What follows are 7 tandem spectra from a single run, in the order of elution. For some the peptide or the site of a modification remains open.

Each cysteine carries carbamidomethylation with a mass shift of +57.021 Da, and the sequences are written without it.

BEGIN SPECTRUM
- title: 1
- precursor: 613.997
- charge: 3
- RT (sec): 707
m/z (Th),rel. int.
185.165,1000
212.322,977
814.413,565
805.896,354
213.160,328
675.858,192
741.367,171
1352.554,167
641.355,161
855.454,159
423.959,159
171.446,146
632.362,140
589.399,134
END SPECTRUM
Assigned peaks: no assignments
Top hit: no peptide assigned

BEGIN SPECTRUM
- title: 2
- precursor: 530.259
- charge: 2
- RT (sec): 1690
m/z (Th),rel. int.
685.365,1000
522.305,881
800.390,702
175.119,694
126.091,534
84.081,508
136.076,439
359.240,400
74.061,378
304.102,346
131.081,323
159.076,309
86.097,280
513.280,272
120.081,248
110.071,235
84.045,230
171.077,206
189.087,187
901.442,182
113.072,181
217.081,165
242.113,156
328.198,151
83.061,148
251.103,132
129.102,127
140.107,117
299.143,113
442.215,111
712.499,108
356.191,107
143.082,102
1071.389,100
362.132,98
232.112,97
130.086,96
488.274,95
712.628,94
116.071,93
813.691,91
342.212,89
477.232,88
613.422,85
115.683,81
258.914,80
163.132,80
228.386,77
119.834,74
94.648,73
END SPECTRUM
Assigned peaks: y4 685.365, y3 522.305, y5 800.390, y1 175.119, Y immonium 136.076, y2 359.240, T immonium 74.061, a2 131.081, b2 159.076, internal-ST-H2O 171.077, internal-ST 189.087, y6 901.442, internal-TD 217.081, b3-H2O 242.113, y6-H2O++ 442.215, y2-NH3 342.212
Top hit: ASTDYYK(+56.03)R
Probability correct: 0.90
Lower-ranked matches: none
Matched intensity: 54%
Cleavages seen: 6 of 7
Order not shown by the fragments: A1-S2

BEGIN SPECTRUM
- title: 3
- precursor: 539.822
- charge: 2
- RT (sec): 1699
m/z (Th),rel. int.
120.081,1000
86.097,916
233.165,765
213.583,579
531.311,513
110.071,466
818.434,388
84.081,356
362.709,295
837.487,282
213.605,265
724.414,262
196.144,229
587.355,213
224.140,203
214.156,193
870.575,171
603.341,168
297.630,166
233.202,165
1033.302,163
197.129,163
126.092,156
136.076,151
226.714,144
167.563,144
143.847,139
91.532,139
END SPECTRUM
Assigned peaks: L/I immonium 86.097, parent-NH3++ 531.311, H immonium 110.071, y5++ 362.709, y6 837.487, y5 724.414, y4 587.355, b2-H2O 224.140, a2 214.156
Top hit: QLLHLK(+56.03)DR
Probability correct: 0.35
Lower-ranked matches: none

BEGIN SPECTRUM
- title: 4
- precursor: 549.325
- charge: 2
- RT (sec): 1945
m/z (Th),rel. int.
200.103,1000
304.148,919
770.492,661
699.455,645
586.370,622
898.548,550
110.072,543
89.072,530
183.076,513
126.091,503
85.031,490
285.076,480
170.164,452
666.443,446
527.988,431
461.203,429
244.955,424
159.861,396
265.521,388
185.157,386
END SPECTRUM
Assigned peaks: b2 200.103, y6 770.492, y5 699.455, y4 586.370, y7 898.548, b2-NH3 183.076
Top hit: AQQALVQK(+56.03)R
Probability correct: 0.90
Lower-ranked matches: none
Matched intensity: 37%
Cleavages seen: 4 of 8
Order not shown by the fragments: A1-Q2, V6-R9

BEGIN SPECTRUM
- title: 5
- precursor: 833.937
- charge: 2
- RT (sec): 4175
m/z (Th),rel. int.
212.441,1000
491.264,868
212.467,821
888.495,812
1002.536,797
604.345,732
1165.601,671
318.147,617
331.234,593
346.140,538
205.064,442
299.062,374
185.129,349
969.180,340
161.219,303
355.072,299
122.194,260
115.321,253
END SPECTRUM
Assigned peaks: y3 491.264, y7 888.495, y8 1002.536, y4 604.345, y9 1165.601, internal-LM(+15.99)G 318.147, y2 331.234, internal-M(+15.99)G 205.064, b2 185.129
Top hit: ALM(+15.99)GLYNGQVLCK(+56.03)K
Probability correct: 0.80
Lower-ranked matches: ALM(+15.99)GLYNGQVLCKK(+56.03) (prob. 0.10)
Same sequence; the site is what is uncertain.

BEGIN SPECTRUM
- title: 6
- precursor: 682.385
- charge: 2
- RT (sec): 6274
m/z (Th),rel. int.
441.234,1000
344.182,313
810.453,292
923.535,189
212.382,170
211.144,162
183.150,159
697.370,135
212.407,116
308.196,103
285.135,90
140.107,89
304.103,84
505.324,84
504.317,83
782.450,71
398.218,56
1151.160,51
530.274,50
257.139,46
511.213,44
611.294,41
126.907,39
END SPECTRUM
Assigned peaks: y4 441.234, y3 344.182, b6 810.453, b7 923.535, internal-LP 211.144, internal-LP-CO 183.150, b5 697.370, internal-LPP 308.196, b2 285.135, b3 398.218, a2 257.139
Top hit: HFIDK(+56.03)LLPPID
Probability correct: 0.90
Lower-ranked matches: none
Matched intensity: 73%
Cleavages seen: 6 of 10
Order not shown by the fragments: H1-F2, D4-K5, P9-D11

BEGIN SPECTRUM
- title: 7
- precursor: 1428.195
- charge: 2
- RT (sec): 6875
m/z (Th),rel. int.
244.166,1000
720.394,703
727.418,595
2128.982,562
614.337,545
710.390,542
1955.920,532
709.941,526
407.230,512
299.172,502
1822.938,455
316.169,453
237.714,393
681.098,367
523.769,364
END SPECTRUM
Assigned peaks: y2 244.166, y6 720.394, b6 727.418, b5 614.337, b6-NH3 710.390, y16 1955.920, y3 407.230, b3 299.172, internal-MK(+56.03) 316.169
Top hit: ANIMK(+56.03)LGDGLFLQCCEEVAELYPK selected as M+1
Probability correct: 0.40
Lower-ranked matches: none

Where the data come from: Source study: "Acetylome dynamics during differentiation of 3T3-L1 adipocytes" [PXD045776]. Biological source: Mus musculus. Urea lysis, reduction, alkylation, trypsin digestion; acetyl-lysine peptide immunoaffinity enrichment (PTMScan kit); label-free nano-LC (C18, 170 min gradient) on Q Exactive HF, positive mode, data-dependent top 10 acquisition. Conditions of this sample: strain: 3T3-L1; material: differentiating adipocyte cells; extract: acetyl-lysine peptide immunoaffinity enrichment. Protein cleavage by trypsin. Instrument: Q Exactive HF.